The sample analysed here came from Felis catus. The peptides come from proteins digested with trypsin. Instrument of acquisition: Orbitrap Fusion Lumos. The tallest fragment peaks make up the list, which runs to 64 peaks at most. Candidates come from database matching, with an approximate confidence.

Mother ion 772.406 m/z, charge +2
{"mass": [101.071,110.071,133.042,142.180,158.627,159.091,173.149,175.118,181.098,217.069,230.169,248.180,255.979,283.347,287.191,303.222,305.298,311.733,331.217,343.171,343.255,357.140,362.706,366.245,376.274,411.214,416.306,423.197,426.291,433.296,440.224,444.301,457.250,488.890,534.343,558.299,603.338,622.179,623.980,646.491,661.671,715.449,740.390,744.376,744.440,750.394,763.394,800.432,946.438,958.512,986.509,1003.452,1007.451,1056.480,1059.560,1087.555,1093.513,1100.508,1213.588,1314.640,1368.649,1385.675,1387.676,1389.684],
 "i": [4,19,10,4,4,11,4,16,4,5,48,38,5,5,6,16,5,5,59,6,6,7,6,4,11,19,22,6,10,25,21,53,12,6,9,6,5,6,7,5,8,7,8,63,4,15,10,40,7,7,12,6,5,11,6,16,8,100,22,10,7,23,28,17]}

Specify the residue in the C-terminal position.
Residue: arginine (R).

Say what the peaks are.
W immonium at 159.09, y(1) at 175.12, tag ion at 230.17, a(1) at 303.22, b(1) at 331.22, y(3)-NH3 at 343.17, internal PGSD at 357.14, a(2) at 416.31, b(2)-H2O at 426.29, y(4)-NH3 at 440.22, b(2) at 444.30, y(4) at 457.25, y(5) at 558.30, y(6) at 744.38, p-H2O^2 at 763.39, b(6) at 800.43, y(8) at 946.44, a(7) at 958.51, b(7) at 986.51, y(9) at 1003.45, a(8) at 1059.56, b(8) at 1087.56, y(10) at 1100.51, y(11) at 1213.59

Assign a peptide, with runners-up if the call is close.
(+229.16)-TLPGSDWTPNAR [near certain]

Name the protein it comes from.
Methionine--tRNA ligase, cytoplasmic (MARS1, A0ABI7YV69), residues 468 to 479.

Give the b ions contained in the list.
b1, b2, b6, b7 and b8.

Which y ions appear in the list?
y1, y4, y5, y6, y8, y9, y10 and y11.